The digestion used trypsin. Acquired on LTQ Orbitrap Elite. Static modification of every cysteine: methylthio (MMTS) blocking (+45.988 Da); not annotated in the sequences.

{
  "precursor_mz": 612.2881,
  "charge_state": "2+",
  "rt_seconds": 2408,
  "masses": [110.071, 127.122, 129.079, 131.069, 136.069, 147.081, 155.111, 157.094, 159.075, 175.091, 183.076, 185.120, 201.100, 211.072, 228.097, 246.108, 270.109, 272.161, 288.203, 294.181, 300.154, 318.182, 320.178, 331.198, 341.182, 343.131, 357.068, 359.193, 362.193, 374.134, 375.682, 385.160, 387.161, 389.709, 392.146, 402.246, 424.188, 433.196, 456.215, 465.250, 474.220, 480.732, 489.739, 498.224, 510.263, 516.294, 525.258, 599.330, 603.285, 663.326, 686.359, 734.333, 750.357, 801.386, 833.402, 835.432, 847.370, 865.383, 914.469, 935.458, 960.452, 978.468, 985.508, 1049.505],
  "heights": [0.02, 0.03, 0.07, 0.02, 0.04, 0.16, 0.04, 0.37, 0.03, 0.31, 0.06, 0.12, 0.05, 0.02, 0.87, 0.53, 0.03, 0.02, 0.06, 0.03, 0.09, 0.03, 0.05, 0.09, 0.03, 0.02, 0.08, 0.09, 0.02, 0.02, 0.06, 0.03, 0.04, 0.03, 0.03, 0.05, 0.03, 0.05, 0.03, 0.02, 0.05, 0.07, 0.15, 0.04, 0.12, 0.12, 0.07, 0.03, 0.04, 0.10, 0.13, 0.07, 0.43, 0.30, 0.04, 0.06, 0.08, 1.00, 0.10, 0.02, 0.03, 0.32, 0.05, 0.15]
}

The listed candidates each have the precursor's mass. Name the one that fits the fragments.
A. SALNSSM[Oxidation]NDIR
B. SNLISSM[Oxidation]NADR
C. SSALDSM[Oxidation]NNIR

Answer: C
Matched b and y ions by option: 3 for A, 0 for B and 15 for C.

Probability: 99%
Assigned peaks: [(288.203, "y2"), (402.246, "y3"), (516.294, "y4"), (663.326, "y5"), (750.357, "y6"), (375.682, "y6^2+"), (865.383, "y7"), (433.196, "y7^2+"), (978.468, "y8"), (489.739, "y8^2+"), (1049.505, "y9"), (525.258, "y9^2+"), (246.108, "b3"), (359.193, "b4"), (474.220, "b5"), (599.330, "y5-CH4SO"), (686.359, "y6-CH4SO"), (801.386, "y7-CH4SO"), (847.370, "y7-H2O"), (424.188, "y7-H2O^2+"), (914.469, "y8-CH4SO"), (960.452, "y8-H2O"), (480.732, "y8-H2O^2+"), (985.508, "y9-CH4SO"), (228.097, "b3-H2O"), (341.182, "b4-H2O"), (331.198, "a4"), (603.285, "p-H2O^2+"), (159.075, "SA internal"), (272.161, "SAL internal"), (300.154, "ALD internal")]